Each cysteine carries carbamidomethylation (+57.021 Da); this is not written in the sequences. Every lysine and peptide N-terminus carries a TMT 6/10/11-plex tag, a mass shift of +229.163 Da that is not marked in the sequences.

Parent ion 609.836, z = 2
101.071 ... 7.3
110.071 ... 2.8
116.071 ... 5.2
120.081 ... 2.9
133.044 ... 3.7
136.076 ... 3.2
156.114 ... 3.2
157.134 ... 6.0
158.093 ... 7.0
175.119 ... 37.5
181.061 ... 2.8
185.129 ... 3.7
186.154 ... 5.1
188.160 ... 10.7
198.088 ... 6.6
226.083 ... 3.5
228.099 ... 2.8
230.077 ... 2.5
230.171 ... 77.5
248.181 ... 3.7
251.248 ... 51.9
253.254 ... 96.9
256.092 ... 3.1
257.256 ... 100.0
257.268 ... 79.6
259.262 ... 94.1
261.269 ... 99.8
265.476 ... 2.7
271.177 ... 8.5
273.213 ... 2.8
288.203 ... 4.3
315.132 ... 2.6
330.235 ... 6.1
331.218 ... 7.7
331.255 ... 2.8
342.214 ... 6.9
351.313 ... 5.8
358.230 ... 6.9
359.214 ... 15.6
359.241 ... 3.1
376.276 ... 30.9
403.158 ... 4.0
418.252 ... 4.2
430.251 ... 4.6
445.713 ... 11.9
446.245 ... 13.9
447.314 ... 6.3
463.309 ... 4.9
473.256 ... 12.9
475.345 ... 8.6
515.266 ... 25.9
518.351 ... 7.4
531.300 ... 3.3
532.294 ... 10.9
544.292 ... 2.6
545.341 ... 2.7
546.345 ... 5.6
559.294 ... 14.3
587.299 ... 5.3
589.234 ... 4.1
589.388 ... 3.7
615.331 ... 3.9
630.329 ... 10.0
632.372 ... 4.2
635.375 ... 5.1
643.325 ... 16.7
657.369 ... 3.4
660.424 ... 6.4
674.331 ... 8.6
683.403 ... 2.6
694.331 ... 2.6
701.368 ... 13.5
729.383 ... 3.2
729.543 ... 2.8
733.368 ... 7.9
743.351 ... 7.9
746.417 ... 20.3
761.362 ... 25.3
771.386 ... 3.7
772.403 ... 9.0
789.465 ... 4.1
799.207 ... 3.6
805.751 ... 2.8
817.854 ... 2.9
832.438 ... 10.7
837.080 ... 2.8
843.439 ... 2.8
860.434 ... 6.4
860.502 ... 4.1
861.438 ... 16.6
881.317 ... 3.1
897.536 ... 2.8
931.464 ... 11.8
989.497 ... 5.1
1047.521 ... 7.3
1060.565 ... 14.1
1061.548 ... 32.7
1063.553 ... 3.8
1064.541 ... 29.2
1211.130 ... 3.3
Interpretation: QDNSSVALR
Assignment confidence: 0.99
Competing matches: nothing close
Mods: only the fixed ones | Share of listed intensity explained: 24% | Backbone bonds with an ion: 8 of 8 | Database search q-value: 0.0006 | Observed mass: 1217.657 Da
Fragment ions: 101.07 imm. Q, 158.09 y1-NH3+, 175.12 y1+, 230.17 intact tag, 271.18 y2-NH3+, 288.20 y2+, 330.24 a1+, 342.21 y3-NH3+, 358.23 b1+, 359.24 y3+, 473.26 b2+, 545.34 y5+, 587.30 b3+, 632.37 y6+, 674.33 b4+, 729.38 y7-NH3+, 733.37 a5+, 743.35 b5-H2O+, 746.42 y7+, 761.36 b5+, 832.44 a6+, 843.44 y8-H2O+, 860.43 b6+, 861.44 y8+, 931.46 b7+

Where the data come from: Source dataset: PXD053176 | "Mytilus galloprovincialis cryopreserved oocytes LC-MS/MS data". The specimen is from Mytilus galloprovincialis. Experimental condition: material: oocytes; multiplexed conditions: seawater control, DMSO 1.5 M, ethylene glycol 1.5 M, each cryoprotectant with flash freezing or monitored slow freezing; fraction: 2. Proteins were subjected to digestion with trypsin. Instrument of acquisition: LTQ Orbitrap Elite.